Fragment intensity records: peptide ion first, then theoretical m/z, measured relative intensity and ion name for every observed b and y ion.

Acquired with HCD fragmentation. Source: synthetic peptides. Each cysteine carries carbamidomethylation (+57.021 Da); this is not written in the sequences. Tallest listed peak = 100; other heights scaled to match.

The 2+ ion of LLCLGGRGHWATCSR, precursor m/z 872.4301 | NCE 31
1569.741 21 "b(14)"
1221.631 31 "b(11)"
1150.594 28 "b(10)"
974.426 94 "y(8)"
964.515 46 "b(9)"
917.405 36 "y(7)"
815.888 29 "y(14)(2+)"
785.374 30 "b(14)(2+)"
780.346 54 "y(6)"
770.434 60 "b(7)"
741.858 39 "b(13)(2+)"
679.331 29 "y(12)(2+)"
622.789 22 "y(11)(2+)"
594.278 56 "y(10)(2+)"
594.266 56 "y(5)"
523.229 38 "y(4)"
387.206 80 "b(3)"
262.151 40 "y(2)"
227.175 20 "b(2)"
175.119 100 "y(1)"

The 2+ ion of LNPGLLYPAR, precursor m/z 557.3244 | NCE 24
1000.557 1 "y(9)"
886.515 26 "y(8)"
789.462 4 "y(7)"
771.440 1 "b(7)"
732.440 3 "y(6)"
619.356 10 "y(5)"
608.377 1 "b(6)"
506.272 10 "y(4)"
500.782 3 "y(9)(2+)"
495.293 2 "b(5)"
443.761 100 "y(8)(2+)"
382.208 1 "b(4)"
366.724 1 "y(6)(2+)"
343.209 4 "y(3)"
325.187 1 "b(3)"
246.156 1 "y(2)"
228.134 13 "b(2)"
175.119 1 "y(1)"

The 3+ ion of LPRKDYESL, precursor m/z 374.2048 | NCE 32
902.473 3 "b(7)"
773.430 6 "b(6)"
610.367 39 "b(5)"
504.261 13 "y(8)(2+)"
495.340 5 "b(4)"
495.256 28 "b(8)(2+)"
451.740 9 "b(7)(2+)"
387.219 8 "b(6)(2+)"
367.245 7 "b(3)"
348.177 22 "y(3)"
305.687 7 "b(5)(2+)"
219.134 35 "y(2)"
211.144 3 "b(2)"
132.102 100 "y(1)"

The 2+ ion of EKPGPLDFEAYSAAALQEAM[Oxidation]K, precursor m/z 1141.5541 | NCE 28
1660.752 3 "y(15)"
1547.738 3 "b(15)"
1545.725 5 "y(14)"
1476.701 3 "b(14)"
1398.657 3 "y(13)"
1269.614 4 "y(12)"
1247.594 2 "b(11)"
1084.531 2 "b(10)"
1077.033 3 "y(20)(2+)"
1068.501 2 "b(20)(2+)"
1035.514 6 "y(10)"
1013.494 100 "b(9)"
1012.985 59 "y(19)(2+)"
948.482 3 "y(9)"
935.948 2 "y(17)(2+)"
884.451 2 "b(8)"
877.445 4 "y(8)"
806.408 4 "y(7)"
774.372 3 "b(15)(2+)"
737.383 6 "b(7)"
735.371 6 "y(6)"
622.286 6 "y(5)"
494.228 7 "y(4)"
412.219 2 "b(4)"
365.185 8 "y(3)"
294.148 8 "y(2)"
147.113 2 "y(1)"

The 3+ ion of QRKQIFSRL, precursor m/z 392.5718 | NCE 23
763.446 3 "y(6)"
654.405 2 "b(5)"
635.388 32 "y(5)"
541.320 11 "b(4)"
522.303 100 "y(4)"
446.274 6 "y(7)(2+)"
444.756 1 "b(7)(2+)"
413.262 20 "b(3)"
401.240 3 "b(6)(2+)"
382.227 2 "y(6)(2+)"
375.235 39 "y(3)"
327.706 16 "b(5)(2+)"
318.197 4 "y(5)(2+)"
288.203 1 "y(2)"
285.167 4 "b(2)"
271.164 12 "b(4)(2+)"
261.655 6 "y(4)(2+)"
207.135 2 "b(3)(2+)"
132.102 2 "y(1)"

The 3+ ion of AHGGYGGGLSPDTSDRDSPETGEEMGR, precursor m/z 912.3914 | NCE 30
1363.591 3 "y(12)"
1264.036 100 "y(25)(2+)"
1235.525 20 "y(24)(2+)"
1207.490 16 "y(11)"
1207.014 12 "y(23)(2+)"
1125.482 39 "y(22)(2+)"
1096.972 12 "y(21)(2+)"
1092.463 15 "y(10)"
1069.470 10 "b(12)"
1068.461 9 "y(20)(2+)"
983.408 16 "y(18)(2+)"
939.892 14 "y(17)(2+)"
857.390 6 "b(10)"
833.852 34 "y(15)(2+)"
822.356 7 "b(17)(2+)"
779.335 7 "y(7)"
770.358 6 "b(9)"
682.299 17 "y(12)(2+)"
657.274 2 "b(8)"
600.253 3 "b(7)"
543.231 3 "b(6)"
492.223 3 "y(4)"
486.210 12 "b(5)"
363.181 3 "y(3)"
323.146 11 "b(4)"
266.125 15 "b(3)"
232.140 2 "y(2)"
209.103 85 "b(2)"
175.119 2 "y(1)"

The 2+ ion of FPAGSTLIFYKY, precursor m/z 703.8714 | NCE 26
1259.667 7 "y(11)"
1225.662 2 "b(11)"
1162.614 40 "y(10)"
1097.567 22 "b(10)"
1091.577 22 "y(9)"
1034.556 6 "y(8)"
947.524 6 "y(7)"
934.503 20 "b(9)"
846.476 5 "y(6)"
787.435 26 "b(8)"
733.392 8 "y(5)"
674.351 9 "b(7)"
630.337 100 "y(11)(2+)"
620.308 23 "y(4)"
613.334 3 "b(11)(2+)"
561.267 2 "b(6)"
473.239 14 "y(3)"
460.219 3 "b(5)"
373.187 4 "b(4)"
316.166 9 "b(3)"
310.176 30 "y(2)"
245.128 20 "b(2)"
182.081 5 "y(1)"

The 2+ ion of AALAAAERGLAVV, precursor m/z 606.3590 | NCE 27
1094.632 13 "b(12)"
1069.636 5 "y(11)"
995.563 100 "b(11)"
956.552 41 "y(10)"
924.526 35 "b(10)"
885.515 55 "y(9)"
814.478 38 "y(8)"
811.442 12 "b(9)"
754.421 7 "b(8)"
743.441 14 "y(7)"
614.398 5 "y(6)"
598.320 6 "b(7)"
547.819 3 "b(12)(2+)"
535.322 2 "y(11)(2+)"
498.285 34 "b(11)(2+)"
478.780 1 "y(10)(2+)"
469.277 5 "b(6)"
462.767 32 "b(10)(2+)"
458.297 1 "y(5)"
443.261 1 "y(9)(2+)"
406.225 8 "b(9)(2+)"
398.240 17 "b(5)"
327.203 30 "b(4)"
288.192 7 "y(3)"
256.166 51 "b(3)"
217.155 38 "y(2)"
143.081 10 "b(2)"
118.086 10 "y(1)"

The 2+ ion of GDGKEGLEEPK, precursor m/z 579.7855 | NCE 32
986.515 3 "y(9)"
915.405 15 "b(9)"
801.399 48 "y(7)"
786.363 6 "b(8)"
672.356 30 "y(6)"
657.320 5 "b(7)"
615.335 2 "y(5)"
551.275 7 "y(10)(2+)"
544.236 4 "b(6)"
502.251 6 "y(4)"
493.761 45 "y(9)(2+)"
487.215 11 "b(5)"
465.251 10 "y(8)(2+)"
373.208 5 "y(3)"
358.172 3 "b(4)"
244.166 100 "y(2)"
173.056 4 "b(2)"
147.113 13 "y(1)"

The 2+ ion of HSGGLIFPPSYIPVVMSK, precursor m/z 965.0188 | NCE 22
1704.939 16 "y(16)"
1564.852 10 "b(15)"
1477.812 9 "y(13)"
1364.728 37 "y(12)"
1269.663 24 "b(12)"
1217.660 93 "y(11)"
782.930 9 "b(15)(2+)"
712.378 100 "b(7)"
660.375 29 "y(6)"
565.309 58 "b(6)"
452.225 27 "b(5)"
365.185 13 "y(3)"
225.098 19 "b(2)"